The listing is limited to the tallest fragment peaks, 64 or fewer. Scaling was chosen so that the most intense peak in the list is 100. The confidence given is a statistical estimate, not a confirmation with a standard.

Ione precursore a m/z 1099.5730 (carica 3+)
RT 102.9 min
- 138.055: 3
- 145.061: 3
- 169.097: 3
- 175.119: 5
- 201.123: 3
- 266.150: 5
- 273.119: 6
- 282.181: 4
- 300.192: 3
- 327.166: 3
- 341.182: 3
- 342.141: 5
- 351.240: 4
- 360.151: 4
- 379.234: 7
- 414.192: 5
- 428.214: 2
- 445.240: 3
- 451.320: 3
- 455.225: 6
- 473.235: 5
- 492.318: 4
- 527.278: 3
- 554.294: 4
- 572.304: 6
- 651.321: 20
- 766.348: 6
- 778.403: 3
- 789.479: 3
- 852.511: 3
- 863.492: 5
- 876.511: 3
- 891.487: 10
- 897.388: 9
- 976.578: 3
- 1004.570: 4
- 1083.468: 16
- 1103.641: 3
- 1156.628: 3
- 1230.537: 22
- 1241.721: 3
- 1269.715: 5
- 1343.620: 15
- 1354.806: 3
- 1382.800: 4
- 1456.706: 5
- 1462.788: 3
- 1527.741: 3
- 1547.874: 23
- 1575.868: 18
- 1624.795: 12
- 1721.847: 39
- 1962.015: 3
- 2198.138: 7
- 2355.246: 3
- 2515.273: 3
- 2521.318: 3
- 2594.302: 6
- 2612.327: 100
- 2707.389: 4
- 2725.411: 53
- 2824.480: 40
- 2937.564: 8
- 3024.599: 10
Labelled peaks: 145.061 b2 | 169.097 int(PA) | 175.119 y1 | 201.123 int(SL) | 266.150 int(PPA) | 273.119 b3 | 282.181 int(PAI) | 300.192 int(SLV) | 342.141 b4-H2O | 360.151 b4 | 379.234 int(LPPA) | 414.192 int(PC[Carbamidomethyl]R) | 445.240 a5 | 455.225 b5-H2O | 473.235 b5 | 492.318 int(PPAII) | 527.278 int(LPC[Carbamidomethyl]R) | 554.294 b6-H2O | 572.304 b6 | 651.321 y5 | 766.348 y6 | 897.388 y7 | 1083.468 y8 | 1230.537 y9 | 1343.620 y10 | 1456.706 y11 | 1462.788 b14 | 1527.741 y12 | 1547.874 a15 | 1575.868 b15 | 1624.795 y13 | 1721.847 y14 | 2355.246 y20 | 2515.273 y21 | 2594.302 y22-H2O | 2612.327 y22 | 2707.389 y23-H2O | 2725.411 y23 | 2824.480 y24 | 2937.564 y25 | 3024.599 y26
Peptide matches:
* SGQSLVLPC[Carbamidomethyl]RPPIGLPPAIIFWMDNSFQR (confidence 99%)
Modifications: carbamidomethylation on C9
Calculated monoisotopic mass: 3295.6998 Da
Precursor error: -0.8 ppm
Bonds covered: 20 of 28
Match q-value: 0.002
Residues whose order the peaks leave open: S1-G2, R10-G14, N25-Q28

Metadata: Species: Rattus norvegicus. The sample: material: hippocampus; time: aged (70 weeks old at start); tmt mix: ethanol gavage and water gavage rats; fraction: 20. Protease used: trypsin. For these measurements the instrument was Q Exactive HF.